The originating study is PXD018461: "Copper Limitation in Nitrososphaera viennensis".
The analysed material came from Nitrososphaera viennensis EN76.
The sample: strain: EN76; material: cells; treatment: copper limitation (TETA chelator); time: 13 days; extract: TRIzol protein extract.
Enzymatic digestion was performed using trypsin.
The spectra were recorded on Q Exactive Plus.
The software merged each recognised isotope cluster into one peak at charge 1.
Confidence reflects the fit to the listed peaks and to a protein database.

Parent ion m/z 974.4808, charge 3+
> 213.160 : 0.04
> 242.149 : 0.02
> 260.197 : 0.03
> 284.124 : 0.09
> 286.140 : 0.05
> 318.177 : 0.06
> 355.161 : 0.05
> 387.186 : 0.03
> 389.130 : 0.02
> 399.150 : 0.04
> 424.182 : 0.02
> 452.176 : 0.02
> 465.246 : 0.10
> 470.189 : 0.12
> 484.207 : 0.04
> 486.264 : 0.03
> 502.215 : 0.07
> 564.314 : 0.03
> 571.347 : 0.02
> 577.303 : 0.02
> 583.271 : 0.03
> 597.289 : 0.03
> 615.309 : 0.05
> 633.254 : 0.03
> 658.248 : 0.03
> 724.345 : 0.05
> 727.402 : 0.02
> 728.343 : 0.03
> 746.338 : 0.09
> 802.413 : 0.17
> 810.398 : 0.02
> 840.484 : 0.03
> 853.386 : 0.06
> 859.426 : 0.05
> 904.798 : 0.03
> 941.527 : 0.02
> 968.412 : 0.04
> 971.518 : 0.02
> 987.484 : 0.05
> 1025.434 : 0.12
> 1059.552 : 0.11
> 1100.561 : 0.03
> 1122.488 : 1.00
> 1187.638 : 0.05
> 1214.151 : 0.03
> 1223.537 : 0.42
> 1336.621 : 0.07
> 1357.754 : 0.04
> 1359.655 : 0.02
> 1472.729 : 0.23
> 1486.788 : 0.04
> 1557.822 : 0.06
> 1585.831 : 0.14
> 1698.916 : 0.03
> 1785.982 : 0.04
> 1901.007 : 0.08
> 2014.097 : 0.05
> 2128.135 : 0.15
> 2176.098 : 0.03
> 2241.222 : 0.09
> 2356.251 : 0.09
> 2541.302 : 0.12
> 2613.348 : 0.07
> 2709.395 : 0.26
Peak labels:
y4: 318.177
y5 +F: 465.246
y6 +V: 564.314
y7 +C(cam): 724.345
y8 +E: 853.386
y9 +D: 968.412
y10 +G: 1025.434
y11 +P: 1122.488
y12 +T: 1223.537
y13 +I: 1336.621
y20: 2176.098
b3 +LGD: 286.140
b4 +T: 387.186
b5 +D: 502.215
b7 +LM: 746.338
b8 +I: 859.426
b9 +Q: 987.484
b10 +I: 1100.561
b13 +EKD: 1472.729
b25^2+: 1359.655
b5-18: 484.207
b6-18: 597.289
internal IQ: 242.149
internal GDTD: 389.130
internal PGDE: 399.150
internal PGDEC(cam)V: 658.248
First choice: LGDTDLMIQIEKDLITPGDEC(cam)VFGGGK
Estimated probability: 99%
Elemental formula: C126H205N31O44S2; Error: +0.3 ppm; Share of listed intensity explained: 54%; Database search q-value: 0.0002; From protein: Urease subunit alpha (ureC1, A0A060HK93); Location: 24-50; Taxon: Nitrososphaera viennensis; Stretches of unproven order: L1-D3, L6-M7, E11-D13, G26-K27